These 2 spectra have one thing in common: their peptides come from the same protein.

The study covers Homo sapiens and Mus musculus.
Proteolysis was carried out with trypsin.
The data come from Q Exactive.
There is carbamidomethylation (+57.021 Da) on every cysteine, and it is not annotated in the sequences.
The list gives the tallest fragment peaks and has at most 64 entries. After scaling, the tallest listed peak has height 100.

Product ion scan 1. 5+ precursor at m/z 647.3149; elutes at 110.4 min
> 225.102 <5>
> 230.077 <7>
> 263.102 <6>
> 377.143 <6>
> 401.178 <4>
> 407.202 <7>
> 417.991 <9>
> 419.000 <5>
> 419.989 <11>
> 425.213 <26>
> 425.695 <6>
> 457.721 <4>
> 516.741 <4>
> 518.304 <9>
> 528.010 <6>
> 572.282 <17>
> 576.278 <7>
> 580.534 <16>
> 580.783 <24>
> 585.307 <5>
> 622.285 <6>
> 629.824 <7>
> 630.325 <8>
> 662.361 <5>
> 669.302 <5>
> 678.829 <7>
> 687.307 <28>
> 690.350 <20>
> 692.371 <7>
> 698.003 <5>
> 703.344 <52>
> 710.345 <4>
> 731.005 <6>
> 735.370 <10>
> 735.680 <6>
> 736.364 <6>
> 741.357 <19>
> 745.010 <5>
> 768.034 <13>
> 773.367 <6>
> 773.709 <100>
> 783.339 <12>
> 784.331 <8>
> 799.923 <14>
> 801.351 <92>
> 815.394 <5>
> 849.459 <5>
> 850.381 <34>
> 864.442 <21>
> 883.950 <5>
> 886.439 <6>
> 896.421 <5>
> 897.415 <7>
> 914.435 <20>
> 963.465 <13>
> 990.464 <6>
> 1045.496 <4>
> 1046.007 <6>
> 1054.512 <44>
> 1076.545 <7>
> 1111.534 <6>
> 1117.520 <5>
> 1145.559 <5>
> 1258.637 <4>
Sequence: HSTVFDNLPNPEDRKNYELLCGDNTRK
Assignment confidence: confident
Next best: none in contention
Identified fragments: 230.077: int. DN, 263.102: int. FD, 377.143: int. FDN, 401.178: b7++, 407.202: b4-H2O, 425.213: b4, 425.695: y7++, 457.721: b8++, 518.304: y4, 572.282: b5, 669.302: b6-H2O, 687.307: b6, 690.350: y6, 703.344: y17+++, 741.357: y18+++, 773.709: y19+++, 783.339: b7-H2O, 784.331: b7-NH3, 801.351: b7, 850.381: y7, 883.950: y14++, 886.439: a8, 896.421: b8-H2O, 897.415: b8-NH3, 914.435: b8, 963.465: y8, 1046.007: y17-NH3++, 1054.512: y17++, 1076.545: y9, 1111.534: y18++

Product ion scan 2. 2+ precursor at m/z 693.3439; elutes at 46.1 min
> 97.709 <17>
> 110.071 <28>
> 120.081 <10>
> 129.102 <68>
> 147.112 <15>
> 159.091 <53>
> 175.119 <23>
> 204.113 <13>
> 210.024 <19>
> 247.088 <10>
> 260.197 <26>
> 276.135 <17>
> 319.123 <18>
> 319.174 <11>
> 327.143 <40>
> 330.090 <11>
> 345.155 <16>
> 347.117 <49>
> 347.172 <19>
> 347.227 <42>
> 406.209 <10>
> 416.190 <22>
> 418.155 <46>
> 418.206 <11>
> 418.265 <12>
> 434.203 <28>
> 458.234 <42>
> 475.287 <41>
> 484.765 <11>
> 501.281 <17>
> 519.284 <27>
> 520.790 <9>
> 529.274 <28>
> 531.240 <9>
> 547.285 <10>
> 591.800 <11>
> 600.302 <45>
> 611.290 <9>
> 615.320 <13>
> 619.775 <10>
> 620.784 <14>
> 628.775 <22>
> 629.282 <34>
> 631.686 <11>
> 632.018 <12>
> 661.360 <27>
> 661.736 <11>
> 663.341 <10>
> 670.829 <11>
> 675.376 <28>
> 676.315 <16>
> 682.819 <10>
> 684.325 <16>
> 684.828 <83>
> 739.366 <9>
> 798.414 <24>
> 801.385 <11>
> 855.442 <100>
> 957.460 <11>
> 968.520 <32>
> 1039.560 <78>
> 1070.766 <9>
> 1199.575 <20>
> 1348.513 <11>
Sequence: WCAIGHQERTK
Assignment confidence: confident
Next best: none in contention
Identified fragments: 110.071: immonium H, 129.102: y1-H2O, 147.112: y1, 159.091: immonium W, 319.123: a2, 345.155: int. CAI, 347.117: b2, 418.155: b3, 484.765: y8++, 531.240: b4, 600.302: y10++, 611.290: b10-H2O++, 661.360: y5, 684.325: parent-H2O++, 684.828: parent-NH3++, 798.414: y6, 855.442: y7, 968.520: y8, 1039.560: y9, 1199.575: y10

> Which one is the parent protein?
Serotransferrin (TF, Q29443, Bos taurus).

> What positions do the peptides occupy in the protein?
HSTVFDNLPNPEDRKNYELLCGDNTRK (230-256), WCAIGHQERTK (366-376).

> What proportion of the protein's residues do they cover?
Coverage: 38 of 704 residues, 5%.